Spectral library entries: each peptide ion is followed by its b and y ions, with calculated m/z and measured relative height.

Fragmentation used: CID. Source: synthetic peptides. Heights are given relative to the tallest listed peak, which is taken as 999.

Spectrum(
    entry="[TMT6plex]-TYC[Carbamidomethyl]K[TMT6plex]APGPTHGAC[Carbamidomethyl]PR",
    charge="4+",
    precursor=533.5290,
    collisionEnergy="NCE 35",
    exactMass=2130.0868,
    masses=[175.1190, 272.1717, 318.1521, 331.2179, 349.1636, 399.6874, 432.2024, 448.2138, 476.7245, 493.2680, 494.2812, 503.2395, 506.2885, 524.6183, 525.2509, 541.8071, 543.6255, 546.6116, 560.2609, 567.3045, 590.3334, 600.9660, 618.8442, 620.6481, 652.9990, 654.3119, 667.3705, 697.3198, 717.8944, 786.4239, 798.3676, 895.4203, 952.4418, 1049.4945, 1082.6069],
    heights=[20, 30, 10, 20, 490, 20, 60, 60, 50, 30, 70, 220, 310, 250, 150, 599, 170, 10, 999, 60, 70, 30, 839, 70, 90, 40, 40, 320, 959, 10, 70, 20, 30, 20, 20],
    ann=["y1+", "y2+", "y9+++", "b1+", "y6++", "y7++", "y3+", "y8++", "y9++", "y12+++", "b2+", "y4+", "b4++", "b10+++", "y10++", "b5++", "b11+++", "y13+++", "y5+", "b12+++", "b6++", "y14+++", "b7++", "b13+++", "b14+++", "b3+", "b8++", "y6+", "b9++", "b10++", "y7+", "y8+", "y9+", "y10+", "b5+"]
)

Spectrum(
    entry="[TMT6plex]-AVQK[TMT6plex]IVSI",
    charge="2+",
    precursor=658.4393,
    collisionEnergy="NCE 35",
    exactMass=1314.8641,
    masses=[301.2073, 400.2757, 443.2997, 499.8418, 508.3393, 528.3343, 549.3760, 592.8920, 788.5443, 885.5922, 916.6029, 998.6763, 1015.6713],
    heights=[60, 60, 200, 649, 10, 80, 999, 569, 50, 20, 70, 20, 70],
    ann=["b1+", "b2+", "b4++", "b5++", "y7++", "b3+", "b6++", "b7++", "y5+", "b4+", "y6+", "b5+", "y7+"]
)

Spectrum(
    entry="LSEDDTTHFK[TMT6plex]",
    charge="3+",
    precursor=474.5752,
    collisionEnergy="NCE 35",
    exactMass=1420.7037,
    masses=[201.1234, 330.7052, 376.2757, 381.2290, 431.7528, 445.1929, 489.2663, 523.3442, 546.7798, 560.2198, 611.3011, 654.8171, 660.4031],
    heights=[90, 30, 30, 30, 90, 10, 70, 30, 160, 20, 749, 999, 180],
    ann=["b2+", "y3++", "y1+", "y4++", "y5++", "b4+", "y6++", "y2+", "y7++", "b5+", "y8++", "y9++", "y3+"]
)

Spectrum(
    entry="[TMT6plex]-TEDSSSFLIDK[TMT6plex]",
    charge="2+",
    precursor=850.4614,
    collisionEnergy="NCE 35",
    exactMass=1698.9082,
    masses=[331.2179, 376.2757, 460.2605, 491.3027, 575.2874, 604.3867, 662.3195, 717.4708, 749.3515, 836.3835, 864.5392, 951.5712, 983.4519, 1038.6033, 1096.5360, 1125.6353, 1209.6200, 1240.6622, 1324.6470, 1369.7048],
    heights=[80, 769, 150, 210, 999, 160, 70, 130, 100, 80, 90, 120, 120, 90, 200, 829, 160, 130, 679, 50],
    ann=["b1+", "y1+", "b2+", "y2+", "b3+", "y3+", "b4+", "y4+", "b5+", "b6+", "y5+", "y6+", "b7+", "y7+", "b8+", "y8+", "b9+", "y9+", "b10+", "y10+"]
)

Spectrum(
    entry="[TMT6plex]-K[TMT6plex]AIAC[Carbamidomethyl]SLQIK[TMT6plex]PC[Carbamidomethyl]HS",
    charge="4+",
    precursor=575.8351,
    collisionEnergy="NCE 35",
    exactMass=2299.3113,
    masses=[243.1088, 329.7362, 366.8691, 386.2783, 421.7968, 429.2287, 485.7707, 500.1922, 501.8122, 545.3282, 548.2917, 549.8000, 587.4281, 601.0494, 601.8702, 633.4003, 665.8995, 686.7439, 722.4415, 765.3919, 857.4501],
    heights=[20, 10, 10, 40, 10, 10, 10, 130, 50, 80, 40, 100, 10, 999, 280, 10, 130, 90, 50, 10, 20],
    ann=["y2+", "b2++", "y7+++", "b3++", "b4++", "y5++", "y6++", "y4+", "b5++", "b6++", "y12+++", "y7++", "b1+", "b10+++", "b7++", "b11+++", "b8++", "b12+++", "b9++", "y11++", "y5+"]
)

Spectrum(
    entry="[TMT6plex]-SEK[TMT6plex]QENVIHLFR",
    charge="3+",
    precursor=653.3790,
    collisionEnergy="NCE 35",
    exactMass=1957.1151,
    masses=[286.6688, 317.2022, 322.1874, 343.2108, 392.7451, 402.2550, 435.2714, 446.2448, 449.7665, 466.2843, 514.2878, 530.8056, 572.3303, 578.3171, 587.8270, 637.3613, 685.4144, 693.9033, 756.9460, 762.4327, 784.4828, 803.5027, 818.9748, 821.4673, 892.5090, 898.5258, 1027.5684, 1060.6039, 1155.6270, 1174.6469, 1273.7152, 1386.7993],
    heights=[40, 60, 100, 40, 40, 140, 160, 200, 20, 240, 40, 639, 360, 40, 879, 959, 440, 999, 340, 759, 140, 40, 460, 160, 959, 320, 100, 20, 60, 20, 40, 80],
    ann=["y4++", "b1+", "y2+", "y5++", "y6++", "b3++", "y3+", "b2+", "y7++", "b4++", "y8++", "b5++", "y4+", "y9++", "b6++", "b7++", "y5+", "b8++", "y10++", "b9++", "y6+", "b3+", "b10++", "y11++", "b11++", "y7+", "y8+", "b5+", "y9+", "b6+", "b7+", "b8+"]
)